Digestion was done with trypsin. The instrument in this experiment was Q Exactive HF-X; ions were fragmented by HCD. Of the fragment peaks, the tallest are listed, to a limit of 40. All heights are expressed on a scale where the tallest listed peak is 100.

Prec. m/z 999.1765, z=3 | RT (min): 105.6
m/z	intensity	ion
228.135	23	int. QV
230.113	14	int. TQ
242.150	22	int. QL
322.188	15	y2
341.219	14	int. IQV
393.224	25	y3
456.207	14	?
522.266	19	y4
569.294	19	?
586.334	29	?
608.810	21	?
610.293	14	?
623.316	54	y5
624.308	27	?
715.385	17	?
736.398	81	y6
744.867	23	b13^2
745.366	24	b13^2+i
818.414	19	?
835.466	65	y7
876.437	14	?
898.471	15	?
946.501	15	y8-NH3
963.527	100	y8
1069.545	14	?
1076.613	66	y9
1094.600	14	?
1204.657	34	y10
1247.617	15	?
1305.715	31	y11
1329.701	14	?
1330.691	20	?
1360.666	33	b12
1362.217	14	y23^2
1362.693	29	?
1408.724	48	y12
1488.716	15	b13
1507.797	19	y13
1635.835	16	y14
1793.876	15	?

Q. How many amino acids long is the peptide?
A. Its length is 26 residues.

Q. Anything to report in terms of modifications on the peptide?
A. Yes, the peptide carries oxidation on M6.

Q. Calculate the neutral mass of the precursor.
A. The expression (m/z − 1.00728) × 3 evaluates to 2994.508 Da.

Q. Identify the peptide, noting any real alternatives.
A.
  SANPAM[Oxidation]QLDRFIQVCTQLQVLTEAFR [0.99]

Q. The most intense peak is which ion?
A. At m/z 963.527 the ion is y8, which denotes the last 8 residues (QVLTEAFR), charge 1+.

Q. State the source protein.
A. Peflin (PEF1, Q9UBV8), residues 233 to 258.

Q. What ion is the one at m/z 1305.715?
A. The peak at m/z 1305.715 is the ion y11, which here means the last 11 residues (TQLQVLTEAFR), charge 1+.

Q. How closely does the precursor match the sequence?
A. m/z (calc) = 999.1758; error = +0.7 ppm.